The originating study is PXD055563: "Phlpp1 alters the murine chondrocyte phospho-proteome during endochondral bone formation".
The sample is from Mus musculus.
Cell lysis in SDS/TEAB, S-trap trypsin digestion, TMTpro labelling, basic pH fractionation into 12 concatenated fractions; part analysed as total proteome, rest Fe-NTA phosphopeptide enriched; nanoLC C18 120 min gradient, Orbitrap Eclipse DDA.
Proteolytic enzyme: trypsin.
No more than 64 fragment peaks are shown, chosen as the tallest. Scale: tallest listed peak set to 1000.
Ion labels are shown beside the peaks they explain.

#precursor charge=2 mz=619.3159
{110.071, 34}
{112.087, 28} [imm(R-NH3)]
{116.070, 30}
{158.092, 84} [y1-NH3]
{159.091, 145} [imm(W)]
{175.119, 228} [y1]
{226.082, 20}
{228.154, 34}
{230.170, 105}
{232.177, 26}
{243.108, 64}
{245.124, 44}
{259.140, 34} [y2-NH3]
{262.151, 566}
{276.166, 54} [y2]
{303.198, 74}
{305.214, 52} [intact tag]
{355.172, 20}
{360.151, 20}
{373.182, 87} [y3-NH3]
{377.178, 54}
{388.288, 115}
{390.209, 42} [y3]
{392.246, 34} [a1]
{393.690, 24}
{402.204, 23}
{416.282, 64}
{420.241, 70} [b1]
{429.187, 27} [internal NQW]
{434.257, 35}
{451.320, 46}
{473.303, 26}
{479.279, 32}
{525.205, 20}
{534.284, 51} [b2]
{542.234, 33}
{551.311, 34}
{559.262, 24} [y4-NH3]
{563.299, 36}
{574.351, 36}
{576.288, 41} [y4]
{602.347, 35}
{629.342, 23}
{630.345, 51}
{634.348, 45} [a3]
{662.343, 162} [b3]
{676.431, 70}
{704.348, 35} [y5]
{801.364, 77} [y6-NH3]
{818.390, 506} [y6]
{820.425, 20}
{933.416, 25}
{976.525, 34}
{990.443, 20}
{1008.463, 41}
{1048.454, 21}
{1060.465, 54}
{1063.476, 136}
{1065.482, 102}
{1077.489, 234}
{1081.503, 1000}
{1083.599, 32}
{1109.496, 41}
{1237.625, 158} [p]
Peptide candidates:
- (tmtpro)-DNQWNTR (99%)
Modifications: a TMTpro tag on the N-terminus | Molecular formula: C46[13C]7H81N15[15N]2O17 | Calculated mass: 1236.6172 Da | Precursor error: +0.0 ppm | Backbone bonds with an ion: 6 of 6 | Protein's organism: Mus musculus | Neutral mass: 1236.617 Da | Residues the ladder does not order: none